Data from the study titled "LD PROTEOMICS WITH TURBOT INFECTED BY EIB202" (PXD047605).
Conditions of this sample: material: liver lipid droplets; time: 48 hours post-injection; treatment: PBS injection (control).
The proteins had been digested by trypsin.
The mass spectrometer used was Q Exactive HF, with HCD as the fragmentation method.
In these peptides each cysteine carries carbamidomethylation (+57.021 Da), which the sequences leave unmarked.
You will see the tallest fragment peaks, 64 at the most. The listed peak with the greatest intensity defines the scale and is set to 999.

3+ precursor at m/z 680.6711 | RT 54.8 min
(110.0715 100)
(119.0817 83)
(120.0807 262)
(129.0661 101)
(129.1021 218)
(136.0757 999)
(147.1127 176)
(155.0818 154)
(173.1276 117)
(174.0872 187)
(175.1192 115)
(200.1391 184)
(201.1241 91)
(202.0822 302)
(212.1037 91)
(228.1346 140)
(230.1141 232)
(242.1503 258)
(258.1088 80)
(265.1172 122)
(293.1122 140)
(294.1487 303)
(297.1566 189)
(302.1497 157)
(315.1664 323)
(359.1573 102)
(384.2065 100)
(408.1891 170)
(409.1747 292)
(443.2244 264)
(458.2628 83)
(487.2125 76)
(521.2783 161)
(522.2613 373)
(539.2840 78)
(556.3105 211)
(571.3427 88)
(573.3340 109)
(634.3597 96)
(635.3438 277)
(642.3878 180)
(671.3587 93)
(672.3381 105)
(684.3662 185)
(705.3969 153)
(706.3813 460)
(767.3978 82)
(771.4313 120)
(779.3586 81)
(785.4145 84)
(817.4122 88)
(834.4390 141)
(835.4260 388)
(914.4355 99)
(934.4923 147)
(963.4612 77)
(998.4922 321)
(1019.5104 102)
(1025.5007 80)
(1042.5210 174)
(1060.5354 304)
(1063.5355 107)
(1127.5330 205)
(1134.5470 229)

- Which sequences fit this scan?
  NSIQLQTQEYEALLN[+0.9840]M[+15.9949]K (probable)

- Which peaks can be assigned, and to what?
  {"147.11": "y1", "294.15": "y2", "409.17": "y3", "522.26": "y4", "635.34": "y5", "706.38": "y6", "835.43": "y7", "998.49": "y8", "1127.53": "y9", "202.08": "b2", "315.17": "b3", "443.22": "b4", "556.31": "b5", "684.37": "b6", "785.41": "b7", "1042.52": "b9", "129.10": "y1-H2O", "458.26": "y4-CH4SO", "571.34": "y5-CH4SO", "817.41": "y7-H2O", "934.49": "y8-CH4SO", "1063.54": "y9-CH4SO", "297.16": "b3-H2O", "539.28": "b5-NH3", "767.40": "b7-H2O", "1025.50": "b9-NH3", "174.09": "a2", "173.13": "internal SI-CO", "201.12": "internal SI", "212.10": "internal QT-H2O", "230.11": "internal QT", "242.15": "internal IQ", "258.11": "internal QE", "265.12": "internal EY-CO", "293.11": "internal EY", "359.16": "internal TQE", "487.21": "internal QTQE", "136.08": "immonium Y"}

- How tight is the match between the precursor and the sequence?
  With a calculated m/z of 680.6700, the error comes to +1.6 ppm.